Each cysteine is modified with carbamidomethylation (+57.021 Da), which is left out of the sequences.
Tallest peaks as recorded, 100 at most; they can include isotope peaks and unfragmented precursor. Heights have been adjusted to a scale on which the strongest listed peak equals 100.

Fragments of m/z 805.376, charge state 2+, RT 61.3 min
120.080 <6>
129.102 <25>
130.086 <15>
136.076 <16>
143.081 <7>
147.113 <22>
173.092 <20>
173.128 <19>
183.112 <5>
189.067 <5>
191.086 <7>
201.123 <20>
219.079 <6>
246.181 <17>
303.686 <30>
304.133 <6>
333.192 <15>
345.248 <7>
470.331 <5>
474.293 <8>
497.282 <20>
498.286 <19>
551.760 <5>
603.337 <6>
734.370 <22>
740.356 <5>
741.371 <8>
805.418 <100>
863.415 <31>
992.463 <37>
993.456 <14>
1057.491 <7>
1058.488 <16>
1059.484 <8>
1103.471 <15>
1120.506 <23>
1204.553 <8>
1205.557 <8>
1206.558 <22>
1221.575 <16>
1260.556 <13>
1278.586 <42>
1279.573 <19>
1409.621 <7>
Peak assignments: 129.102: y1-H2O | 130.086: y1-NH3 | 147.113: y1 | 173.128: a2 | 183.112: b2-H2O | 189.067: int MG | 191.086: int SM-CO | 201.123: b2 | 219.079: int SM | 246.181: y2 | 345.248: y3 | 474.293: y4 | 551.760: y9-H2O++ | 603.337: y5 | 734.370: y6 | 863.415: y7 | 992.463: y8 | 1103.471: y9-NH3 | 1120.506: y9 | 1204.553: y10-NH3 | 1205.557: y10-NH3 13C | 1221.575: y10 | 1260.556: y11-H2O | 1278.586: y11 | 1409.621: y12
Proposed sequence: ISMGTQEEMEEVVK, confident, 99%
Modified residues: none | Formula: C66H112N16O26S2 | Share of listed intensity explained: 53% | Bond coverage: 12 of 13 | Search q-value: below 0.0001 | Protein match: Histidinol-phosphate aminotransferase (hisC, Q8DTQ4) | Location: 329-342 | Observed mass: 1608.737 Da

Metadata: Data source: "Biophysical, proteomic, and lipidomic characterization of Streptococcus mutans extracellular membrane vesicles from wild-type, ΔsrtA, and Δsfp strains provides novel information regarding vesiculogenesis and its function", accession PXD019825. Sample source (organism): Streptococcus mutans serotype C. Sample details: material: cytoplasmic membrane; medium: Terleckyj defined medium; genotype: wild type. The peptides come from proteins digested with trypsin. Mass spectrometer used: Q Exactive HF.